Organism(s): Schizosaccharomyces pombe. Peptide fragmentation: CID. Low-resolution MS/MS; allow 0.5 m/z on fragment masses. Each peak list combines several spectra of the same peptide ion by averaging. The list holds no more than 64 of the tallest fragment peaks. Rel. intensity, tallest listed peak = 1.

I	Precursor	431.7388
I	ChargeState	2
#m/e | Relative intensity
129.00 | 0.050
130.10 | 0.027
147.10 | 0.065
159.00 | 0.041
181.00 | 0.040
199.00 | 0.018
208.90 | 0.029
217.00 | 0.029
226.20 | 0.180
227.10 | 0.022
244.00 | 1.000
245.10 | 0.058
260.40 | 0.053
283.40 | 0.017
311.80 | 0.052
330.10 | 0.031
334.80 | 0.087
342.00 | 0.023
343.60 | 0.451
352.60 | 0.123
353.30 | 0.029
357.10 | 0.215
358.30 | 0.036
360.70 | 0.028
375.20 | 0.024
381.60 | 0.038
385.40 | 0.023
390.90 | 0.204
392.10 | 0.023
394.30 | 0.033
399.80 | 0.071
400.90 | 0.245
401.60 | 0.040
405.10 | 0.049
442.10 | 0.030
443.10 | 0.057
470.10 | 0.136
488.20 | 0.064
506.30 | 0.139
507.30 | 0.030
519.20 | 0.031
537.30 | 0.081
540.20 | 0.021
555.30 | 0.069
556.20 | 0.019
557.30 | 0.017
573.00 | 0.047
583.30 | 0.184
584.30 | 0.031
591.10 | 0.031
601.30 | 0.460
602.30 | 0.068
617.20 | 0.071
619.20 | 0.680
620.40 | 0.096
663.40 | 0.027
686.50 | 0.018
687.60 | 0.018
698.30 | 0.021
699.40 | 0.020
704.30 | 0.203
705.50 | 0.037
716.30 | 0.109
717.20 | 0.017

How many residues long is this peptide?
8 residues.

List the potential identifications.
GTSM[Oxidation]LIPK - near certain, 99%

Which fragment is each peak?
[(147.10, "y(1)"), (244.00, "y(2)"), (357.10, "y(3)"), (470.10, "y(4)"), (617.20, "y(5)"), (704.30, "y(6)"), (352.60, "y(6) 2+"), (159.00, "b(2)"), (506.30, "b(5)"), (619.20, "b(6)"), (716.30, "b(7)"), (129.00, "y(1)-H2O"), (226.20, "y(2)-H2O"), (343.60, "y(6)-H2O 2+"), (488.20, "b(5)-H2O"), (601.30, "b(6)-H2O"), (698.30, "b(7)-H2O"), (358.30, "y(3) isotope"), (507.30, "b(5) isotope"), (602.30, "b(6)-H2O isotope"), (717.20, "b(7) isotope")]